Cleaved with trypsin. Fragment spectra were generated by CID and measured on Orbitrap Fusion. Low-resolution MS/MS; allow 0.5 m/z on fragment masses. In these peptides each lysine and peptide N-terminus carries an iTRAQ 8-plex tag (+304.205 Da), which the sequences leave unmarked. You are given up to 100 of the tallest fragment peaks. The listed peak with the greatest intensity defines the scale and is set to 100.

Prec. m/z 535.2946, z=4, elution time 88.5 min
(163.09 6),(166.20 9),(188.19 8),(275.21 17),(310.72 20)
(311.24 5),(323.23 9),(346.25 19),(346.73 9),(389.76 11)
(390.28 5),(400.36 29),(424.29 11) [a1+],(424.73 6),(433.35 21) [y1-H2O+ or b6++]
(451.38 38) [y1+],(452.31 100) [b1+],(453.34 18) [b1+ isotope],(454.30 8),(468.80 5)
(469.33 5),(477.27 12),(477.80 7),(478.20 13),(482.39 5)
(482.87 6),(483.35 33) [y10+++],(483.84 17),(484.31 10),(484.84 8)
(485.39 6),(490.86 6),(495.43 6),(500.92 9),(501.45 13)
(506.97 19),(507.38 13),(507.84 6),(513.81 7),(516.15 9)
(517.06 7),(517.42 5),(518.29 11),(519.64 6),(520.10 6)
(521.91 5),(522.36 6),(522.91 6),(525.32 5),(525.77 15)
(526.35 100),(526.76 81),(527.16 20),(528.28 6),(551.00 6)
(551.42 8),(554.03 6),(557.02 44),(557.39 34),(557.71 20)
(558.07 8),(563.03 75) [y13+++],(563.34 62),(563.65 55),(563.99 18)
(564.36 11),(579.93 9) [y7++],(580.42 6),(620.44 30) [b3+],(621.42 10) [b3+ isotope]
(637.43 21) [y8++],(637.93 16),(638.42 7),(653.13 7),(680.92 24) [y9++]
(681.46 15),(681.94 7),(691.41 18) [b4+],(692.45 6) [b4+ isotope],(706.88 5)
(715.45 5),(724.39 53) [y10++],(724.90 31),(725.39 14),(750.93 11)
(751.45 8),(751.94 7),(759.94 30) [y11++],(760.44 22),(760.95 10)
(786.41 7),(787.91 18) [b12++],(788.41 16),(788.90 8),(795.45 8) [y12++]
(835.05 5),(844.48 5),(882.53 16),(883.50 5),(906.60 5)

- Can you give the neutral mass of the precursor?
  M = (m/z − 1.00728) × 4 = 2137.149 Da.

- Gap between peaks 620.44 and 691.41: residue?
  Measured gap 70.97 versus residue mass 71.04: a match to alanine (A).

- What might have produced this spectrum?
  FPAASSDNTEHLIK (99%)

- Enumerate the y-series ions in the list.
  y1, y7, y8, y9, y10, y11, y12 and y13.

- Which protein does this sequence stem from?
  Phosphatidylinositol 3-kinase regulatory subunit alpha (Pik3r1, P26450), residues 275 to 288.